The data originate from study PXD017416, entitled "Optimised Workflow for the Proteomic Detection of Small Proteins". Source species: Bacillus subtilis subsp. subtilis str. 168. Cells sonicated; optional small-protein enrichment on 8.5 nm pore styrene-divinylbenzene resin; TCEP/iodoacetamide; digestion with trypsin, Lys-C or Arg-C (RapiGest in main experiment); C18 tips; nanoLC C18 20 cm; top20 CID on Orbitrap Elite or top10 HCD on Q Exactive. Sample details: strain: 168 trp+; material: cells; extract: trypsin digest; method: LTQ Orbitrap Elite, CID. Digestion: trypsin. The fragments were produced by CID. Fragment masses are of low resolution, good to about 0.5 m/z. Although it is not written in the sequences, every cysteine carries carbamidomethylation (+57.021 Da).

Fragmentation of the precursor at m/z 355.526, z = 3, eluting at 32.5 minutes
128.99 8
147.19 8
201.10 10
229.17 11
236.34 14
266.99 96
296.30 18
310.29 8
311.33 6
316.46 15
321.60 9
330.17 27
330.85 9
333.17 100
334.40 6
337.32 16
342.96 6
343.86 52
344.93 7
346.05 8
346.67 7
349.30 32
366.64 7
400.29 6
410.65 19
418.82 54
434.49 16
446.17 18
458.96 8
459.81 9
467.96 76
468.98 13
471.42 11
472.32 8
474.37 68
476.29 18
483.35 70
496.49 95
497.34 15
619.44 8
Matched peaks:
ion	m/z
y1 +K	147.19
y3 +GE	333.17
y4 +L	446.17
y7++ +KDF	418.82
y8++ +E	483.35
b2 +VE	229.17
b5 +KDF	619.44
b5++	310.29
b6++ +L	366.64
b8++ +GE	459.81
a2	201.10
Potential peptides:
1. VEKDFLGEK [0.99]
Modified residues: none
Backbone bonds with an ion: 5 of 8
Protein: Aspartate ammonia-lyase (ansB, P26899)
Position in protein: 10-18